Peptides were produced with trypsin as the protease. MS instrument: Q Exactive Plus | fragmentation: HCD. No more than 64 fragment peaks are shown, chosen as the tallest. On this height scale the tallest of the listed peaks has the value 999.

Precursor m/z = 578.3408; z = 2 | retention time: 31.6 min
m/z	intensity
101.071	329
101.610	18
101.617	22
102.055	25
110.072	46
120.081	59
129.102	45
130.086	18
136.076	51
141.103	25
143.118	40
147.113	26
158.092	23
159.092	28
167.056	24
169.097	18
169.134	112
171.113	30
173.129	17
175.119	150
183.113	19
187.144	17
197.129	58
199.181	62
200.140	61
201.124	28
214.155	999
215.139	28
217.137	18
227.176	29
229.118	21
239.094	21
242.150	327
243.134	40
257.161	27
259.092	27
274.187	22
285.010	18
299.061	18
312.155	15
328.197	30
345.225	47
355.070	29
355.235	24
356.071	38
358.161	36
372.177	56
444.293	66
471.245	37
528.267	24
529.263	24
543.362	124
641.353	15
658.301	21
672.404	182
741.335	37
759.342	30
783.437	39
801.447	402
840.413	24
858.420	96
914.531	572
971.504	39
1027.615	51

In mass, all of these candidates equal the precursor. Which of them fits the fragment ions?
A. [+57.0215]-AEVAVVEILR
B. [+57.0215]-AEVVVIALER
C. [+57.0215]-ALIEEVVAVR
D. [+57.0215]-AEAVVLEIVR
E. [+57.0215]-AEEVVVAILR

C = [+57.0215]-ALIEEVVAVR.

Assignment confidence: 85%
Explained peaks:
  101.071 a1
  102.055 E immonium
  143.118 int. VA-CO
  158.092 y1-NH3
  171.113 int. VA
  175.119 y1
  199.181 int. LI-CO
  201.124 int. EV-CO
  214.155 a2
  215.139 int. IE-CO
  227.176 int. LI
  229.118 int. EV
  242.150 b2
  243.134 int. IE
  257.161 y2-NH3
  259.092 int. EE
  274.187 y2
  328.197 y3-NH3
  345.225 y3
  355.235 b3
  358.161 int. EEV
  372.177 int. IEE
  444.293 y4
  471.245 int. IEEV
  543.362 y5
  672.404 y6
  783.437 y7-H2O
  801.447 y7
  914.531 y8
  1027.615 y9